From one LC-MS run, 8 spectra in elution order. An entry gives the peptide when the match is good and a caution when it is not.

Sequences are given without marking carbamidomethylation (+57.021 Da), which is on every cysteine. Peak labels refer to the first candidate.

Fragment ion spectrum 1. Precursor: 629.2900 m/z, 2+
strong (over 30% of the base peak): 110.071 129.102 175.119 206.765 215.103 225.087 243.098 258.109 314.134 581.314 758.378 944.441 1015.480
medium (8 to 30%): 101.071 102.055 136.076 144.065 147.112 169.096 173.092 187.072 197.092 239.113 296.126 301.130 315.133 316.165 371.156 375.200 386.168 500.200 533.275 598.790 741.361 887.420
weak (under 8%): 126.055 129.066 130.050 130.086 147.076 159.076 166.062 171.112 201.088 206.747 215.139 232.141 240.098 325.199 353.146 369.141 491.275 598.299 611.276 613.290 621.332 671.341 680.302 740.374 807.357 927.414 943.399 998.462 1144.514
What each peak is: y1 at 175.119, y3 at 375.200, y7 at 758.378, y8 at 887.420, y9 at 944.441, y10 at 1015.480, y11 at 1144.514, b2 at 243.098, b3 at 314.134, b4 at 371.156, b5 at 500.200, y6-NH3 at 613.290, y7-H2O at 740.374, y7-NH3 at 741.361, y9-NH3 at 927.414, y10-NH3 at 998.462, b2-H2O at 225.087, b3-H2O at 296.126, b4-H2O at 353.146, a2 at 215.103, internal-AG at 129.066, internal-GT at 159.076, internal-TA at 173.092, internal-GE at 187.072, internal-EA at 201.088, internal-EQ-H2O at 240.098, internal-EQ at 258.109, internal-AGEQ at 386.168, Imm-Q at 101.071, Imm-E at 102.055
Best match: [Acetyl]-AEAGEQPGTAER, probability 0.99
Share of listed intensity explained: 63%
Measured neutral mass: 1256.565 Da
Residues the ladder does not order: Q6-T9, A10-E11

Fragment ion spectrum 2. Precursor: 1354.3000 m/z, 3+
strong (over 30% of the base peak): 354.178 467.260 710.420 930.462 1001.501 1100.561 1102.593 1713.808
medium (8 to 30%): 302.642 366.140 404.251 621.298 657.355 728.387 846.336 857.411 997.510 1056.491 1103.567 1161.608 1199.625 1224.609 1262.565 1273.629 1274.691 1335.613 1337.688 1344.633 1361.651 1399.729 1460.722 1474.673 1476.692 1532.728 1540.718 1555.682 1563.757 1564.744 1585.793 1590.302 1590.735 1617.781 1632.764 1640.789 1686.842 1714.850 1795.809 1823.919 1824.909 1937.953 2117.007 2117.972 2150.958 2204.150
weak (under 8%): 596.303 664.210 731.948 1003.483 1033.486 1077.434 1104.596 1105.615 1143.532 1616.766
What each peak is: y8 at 930.462, y9 at 1001.501, y10 at 1100.561, y11 at 1199.625, y13 at 1399.729, y15 at 1585.793, y16 at 1686.842, y17 at 1823.919, y19++ at 997.510, y21 at 2204.150, y21++ at 1102.593, y27++ at 1460.722, y28++ at 1540.718, y29++ at 1590.302, y30++ at 1640.789, b6-NH3 at 664.210, y17 isotope at 1824.909
Best match: DAYGNCVTVCNMENLDPLGIHTGESIVVAPSQTLNDR isolated at M+1, probability 0.70 or DAYGN[Deamidated]CVTVCNMENLDPLGIHTGESIVVAPSQTLNDR, probability 0.20
Measured neutral mass: 4059.878 Da (M+1 peak)

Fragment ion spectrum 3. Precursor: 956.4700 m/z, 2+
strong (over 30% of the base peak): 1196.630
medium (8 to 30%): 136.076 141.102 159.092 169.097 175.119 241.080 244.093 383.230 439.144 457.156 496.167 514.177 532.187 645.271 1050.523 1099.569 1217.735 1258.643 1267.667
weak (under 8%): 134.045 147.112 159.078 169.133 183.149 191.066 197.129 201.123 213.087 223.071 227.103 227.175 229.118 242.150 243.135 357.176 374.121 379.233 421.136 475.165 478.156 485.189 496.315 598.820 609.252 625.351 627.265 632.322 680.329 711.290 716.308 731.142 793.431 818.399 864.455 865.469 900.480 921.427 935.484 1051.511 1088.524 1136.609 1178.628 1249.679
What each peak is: y1 at 147.112, y6 at 632.322, y7 at 818.399, y10 at 1099.569, y11 at 1196.630, y11++ at 598.820, y12 at 1267.667, b3 at 374.121, b4 at 475.165, b5 at 532.187, b6 at 645.271, b7 at 716.308, y11-H2O at 1178.628, b2-H2O at 241.080, b4-H2O at 457.156, b5-H2O at 514.177, b6-H2O at 627.265, internal-AP-CO at 141.102, internal-TG at 159.078, internal-AP at 169.097, internal-DL-CO at 201.123, internal-DL at 229.118, internal-GLA at 242.150, internal-LAPP at 379.233, Imm-W at 159.092
Best match: [Acetyl]-ESDTGLAPPALWDLAADK, probability 0.99
Share of listed intensity explained: 55%
Measured neutral mass: 1910.925 Da
Residues the ladder does not order: E1-D3, P9-L11, D13-D17

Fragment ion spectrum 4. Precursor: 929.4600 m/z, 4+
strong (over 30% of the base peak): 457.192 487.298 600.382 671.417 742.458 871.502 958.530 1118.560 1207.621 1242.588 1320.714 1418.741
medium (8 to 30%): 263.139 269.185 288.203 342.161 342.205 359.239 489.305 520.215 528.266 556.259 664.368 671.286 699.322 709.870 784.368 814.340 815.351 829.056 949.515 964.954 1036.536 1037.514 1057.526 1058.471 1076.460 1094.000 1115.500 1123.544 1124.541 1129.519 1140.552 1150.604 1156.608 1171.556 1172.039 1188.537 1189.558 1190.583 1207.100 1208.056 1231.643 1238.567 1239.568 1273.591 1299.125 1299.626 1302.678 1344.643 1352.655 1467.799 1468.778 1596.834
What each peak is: y2 at 288.203, y3 at 359.239, y4 at 487.298, y5 at 600.382, y6 at 671.417, y7 at 742.458, y8 at 871.502, y9 at 958.530, y10 at 1118.560, y11 at 1231.643, y12 at 1302.678, b3 at 342.161, b4 at 457.192, b5 at 556.259, b6 at 671.286, b7 at 784.368, b10 at 1140.552, b22++ at 1171.556, b24++ at 1242.588, b25++ at 1299.125, y14-H2O at 1468.778, a5 at 528.266, b25++ isotope at 1299.626
Best match: [Acetyl]-LADDVDLEQVANETHGHVGADLAALCSEAALQAIR, probability 0.99
Share of listed intensity explained: 48%
Measured neutral mass: 3713.811 Da
Residues the ladder does not order: L1-D3, E8-V10, A11-L22, I34-R35

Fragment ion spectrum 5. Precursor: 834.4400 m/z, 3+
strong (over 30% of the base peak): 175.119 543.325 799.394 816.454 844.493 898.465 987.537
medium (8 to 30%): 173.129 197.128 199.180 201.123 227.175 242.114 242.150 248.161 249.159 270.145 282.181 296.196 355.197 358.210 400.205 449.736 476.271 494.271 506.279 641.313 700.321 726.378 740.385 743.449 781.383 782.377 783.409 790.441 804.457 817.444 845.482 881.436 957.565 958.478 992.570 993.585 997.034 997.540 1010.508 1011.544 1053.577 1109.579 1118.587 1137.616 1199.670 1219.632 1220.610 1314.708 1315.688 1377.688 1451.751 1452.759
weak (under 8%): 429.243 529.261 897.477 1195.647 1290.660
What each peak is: y2 at 248.161, y4 at 476.271, y9 at 987.537, y9++ at 494.271, y10 at 1118.587, y11 at 1219.632, y12 at 1290.660, y13 at 1377.688, b2 at 270.145, b6 at 700.321, b7 at 799.394, b8 at 898.465, b9 at 1011.544, b7-H2O at 781.383, b7-NH3 at 782.377, b8-NH3 at 881.436, a2 at 242.150, internal-PSDVLE at 641.313
Best match: [Acetyl]-LNSNTQVVLLSATMPSDVLEVTK, probability 0.99
Share of listed intensity explained: 37%
Measured neutral mass: 2500.298 Da
Residues the ladder does not order: L1-N2, S3-Q6, P15-L19, E20-V21, T22-K23

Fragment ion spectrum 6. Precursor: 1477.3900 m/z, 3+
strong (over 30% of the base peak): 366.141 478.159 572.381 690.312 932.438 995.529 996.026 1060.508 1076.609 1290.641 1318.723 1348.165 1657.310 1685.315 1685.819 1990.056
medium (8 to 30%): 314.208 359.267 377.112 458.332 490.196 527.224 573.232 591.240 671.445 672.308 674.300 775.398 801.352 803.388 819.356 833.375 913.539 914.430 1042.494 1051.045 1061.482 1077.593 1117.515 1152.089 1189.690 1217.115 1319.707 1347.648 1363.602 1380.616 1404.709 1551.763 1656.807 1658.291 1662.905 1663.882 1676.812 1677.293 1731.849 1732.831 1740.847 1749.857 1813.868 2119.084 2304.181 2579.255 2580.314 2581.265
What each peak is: y3 at 359.267, y4 at 458.332, y5 at 572.381, y6 at 671.445, y8 at 913.539, y9 at 1076.609, y10 at 1189.690, y11 at 1318.723, y14 at 1662.905, y17 at 1990.056, y17++ at 995.529, y18 at 2119.084, y20 at 2304.181, y21++ at 1217.115, y22 at 2580.314, y22++ at 1290.641, y23++ at 1348.165, y24++ at 1404.709, y26++ at 1551.763, y28++ at 1657.310, y29++ at 1685.819, y30++ at 1749.857, b3 at 314.208, b6 at 690.312, b7 at 803.388, b8 at 932.438, b9 at 1060.508, b10 at 1117.515, y18-H2O++ at 1051.045, y29-H2O++ at 1676.812, y29-NH3++ at 1677.293, y30-H2O++ at 1740.847, b6-H2O at 672.308, b8-H2O at 914.430, b9-H2O at 1042.494, a7 at 775.398, internal-CTD at 377.112, internal-TCTD at 478.159, internal-CTDL at 490.196, y17++ isotope at 996.026
Best match: VLTCTDLEQGPNFFLDFENAQ[Deamidated]PTESEKEIYNQVNVVLK, probability 0.80 or VLTCTDLEQGPNFFLDFEN[Deamidated]AQPTESEKEIYNQVNVVLK, probability 0.20
Measured neutral mass: 4429.148 Da

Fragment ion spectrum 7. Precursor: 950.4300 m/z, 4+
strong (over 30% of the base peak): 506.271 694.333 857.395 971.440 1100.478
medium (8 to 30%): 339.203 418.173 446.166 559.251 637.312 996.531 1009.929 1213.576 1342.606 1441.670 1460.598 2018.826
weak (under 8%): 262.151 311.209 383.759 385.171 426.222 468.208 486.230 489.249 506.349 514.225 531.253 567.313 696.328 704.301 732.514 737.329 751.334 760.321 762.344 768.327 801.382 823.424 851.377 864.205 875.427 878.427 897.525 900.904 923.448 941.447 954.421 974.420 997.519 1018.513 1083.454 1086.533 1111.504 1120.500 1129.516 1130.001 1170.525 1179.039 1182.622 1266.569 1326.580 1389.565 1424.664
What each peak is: y2 at 262.151, y4 at 506.271, y5 at 637.312, y6 at 694.333, y7 at 857.395, y8 at 971.440, y8++ at 486.230, y9 at 1100.478, y10 at 1213.576, y11 at 1342.606, y12 at 1441.670, b4 at 446.166, b5 at 559.251, b17++ at 974.420, b18 at 2018.826, b18++ at 1009.929, b22++ at 1179.039, y4-NH3 at 489.249, y8-NH3 at 954.421, y9-NH3 at 1083.454, y12-NH3 at 1424.664, b21-H2O++ at 1120.500, b22-NH3++ at 1170.525, a4 at 418.173, a5 at 531.253, prec+++ at 1266.569, internal-PAAV at 339.203, internal-PAAVVE at 567.313
Best match: GSDWLGDQDAIHYMTEQAPAAVVELENYGMPFSR isolated at M+1, probability 0.90
Share of listed intensity explained: 72%
Measured neutral mass: 3797.691 Da (M+1 peak)
Residues the ladder does not order: G1-W4, G6-Q17, P19-V22, P31-F32, S33-R34

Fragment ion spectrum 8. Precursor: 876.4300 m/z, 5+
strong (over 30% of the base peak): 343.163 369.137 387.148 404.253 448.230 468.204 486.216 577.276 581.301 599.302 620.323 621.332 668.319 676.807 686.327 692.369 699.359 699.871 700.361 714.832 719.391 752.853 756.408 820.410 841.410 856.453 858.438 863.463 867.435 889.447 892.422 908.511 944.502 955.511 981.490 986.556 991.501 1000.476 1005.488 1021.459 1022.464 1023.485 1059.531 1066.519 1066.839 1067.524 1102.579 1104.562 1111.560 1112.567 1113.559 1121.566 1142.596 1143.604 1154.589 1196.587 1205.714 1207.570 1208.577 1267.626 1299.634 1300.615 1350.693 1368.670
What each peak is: y4 at 404.253, y6 at 620.323, y7 at 719.391, y9 at 955.511, y10 at 1102.579, y23++ at 1299.634, y29+++ at 1066.519, b3 at 387.148, b4 at 486.216, b5 at 599.302, b6 at 686.327, b8 at 856.453, y19-NH3++ at 1059.531, b3-H2O at 369.137, b4-H2O at 468.204, b5-H2O at 581.301, b6-H2O at 668.319, internal-ENV at 343.163, y6 isotope at 621.332
Best match: EEQVISLGPQVAEGENVFGVCHIFASFNDTFVHVTDLSGK isolated at M+1, probability 0.70 or EEQVISLGPQVAEGEN[Deamidated]VFGVCHIFASFNDTFVHVTDLSGK, probability 0.10 or EEQVISLGPQ[Deamidated]VAEGENVFGVCHIFASFNDTFVHVTDLSGK, probability 0.05
Measured neutral mass: 4377.114 Da (M+1 peak)

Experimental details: The sample material stems from Homo sapiens. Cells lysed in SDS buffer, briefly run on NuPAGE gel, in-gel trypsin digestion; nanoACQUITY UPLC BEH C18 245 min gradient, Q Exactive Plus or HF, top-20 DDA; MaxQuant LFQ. Experimental condition: strain: OVISE; material: cultured cells; genotype: ARID1A mutant with tet-inducible wild-type ARID1A; treatment: vehicle (DMSO); time: 96 h; medium: RPMI 1640 with 10% fetal calf serum. Enzymatic digestion was performed using trypsin. Precursor fragmentation: HCD.